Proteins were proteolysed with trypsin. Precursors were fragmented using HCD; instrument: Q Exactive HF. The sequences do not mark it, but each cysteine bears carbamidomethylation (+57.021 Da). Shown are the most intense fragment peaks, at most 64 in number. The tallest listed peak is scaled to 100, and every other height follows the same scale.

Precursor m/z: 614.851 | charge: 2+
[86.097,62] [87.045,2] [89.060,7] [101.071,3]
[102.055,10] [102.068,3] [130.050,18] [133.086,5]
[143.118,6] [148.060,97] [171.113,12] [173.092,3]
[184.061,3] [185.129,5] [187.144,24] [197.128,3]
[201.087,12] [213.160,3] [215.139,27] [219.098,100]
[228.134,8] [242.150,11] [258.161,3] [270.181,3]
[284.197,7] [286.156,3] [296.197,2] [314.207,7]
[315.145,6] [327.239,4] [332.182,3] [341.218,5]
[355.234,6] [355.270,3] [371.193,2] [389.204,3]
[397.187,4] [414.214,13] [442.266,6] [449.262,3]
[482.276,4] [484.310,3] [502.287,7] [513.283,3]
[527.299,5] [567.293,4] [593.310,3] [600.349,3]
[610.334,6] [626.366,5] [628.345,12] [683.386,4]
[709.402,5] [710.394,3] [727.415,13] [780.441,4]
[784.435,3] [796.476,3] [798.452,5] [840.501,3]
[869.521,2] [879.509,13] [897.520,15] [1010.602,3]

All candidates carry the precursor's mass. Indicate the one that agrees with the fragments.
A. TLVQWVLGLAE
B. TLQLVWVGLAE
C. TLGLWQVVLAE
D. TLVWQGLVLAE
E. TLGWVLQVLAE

Candidate A, TLVQWVLGLAE. Matched b and y ions stand at 13 for A, 8 for B, 7 for C, 9 for D and 7 for E.

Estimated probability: 99%
Ions assigned: imm. L/I = 86.097, imm. Q = 101.071, imm. E = 102.055, y1-H2O = 130.050, int(LG-CO) = 143.118, y1 = 148.060, int(LG) = 171.113, int(LA) = 185.129, a2 = 187.144, b2-H2O = 197.128, y2-H2O = 201.087, int(LV) = 213.160, b2 = 215.139, y2 = 219.098, int(VQ) = 228.134, int(GLA) = 242.150, int(WV-CO) = 258.161, int(VLG) = 270.181, int(LGL) = 284.197, int(WV) = 286.156, b3-H2O = 296.197, b3 = 314.207, int(QW) = 315.145, y3 = 332.182, int(LVQ) = 341.218, int(LGLA) = 355.234, y4-H2O = 371.193, y4 = 389.204, int(VQW) = 414.214, b4 = 442.266, y5 = 502.287, int(VQWV) = 513.283, int(LVQW) = 527.299, a5 = 600.349, b5-H2O = 610.334, b5 = 628.345, b6-H2O = 709.402, b6-NH3 = 710.394, b6 = 727.415, b7 = 840.501, a8 = 869.521, b8-H2O = 879.509, b8 = 897.520, b9 = 1010.602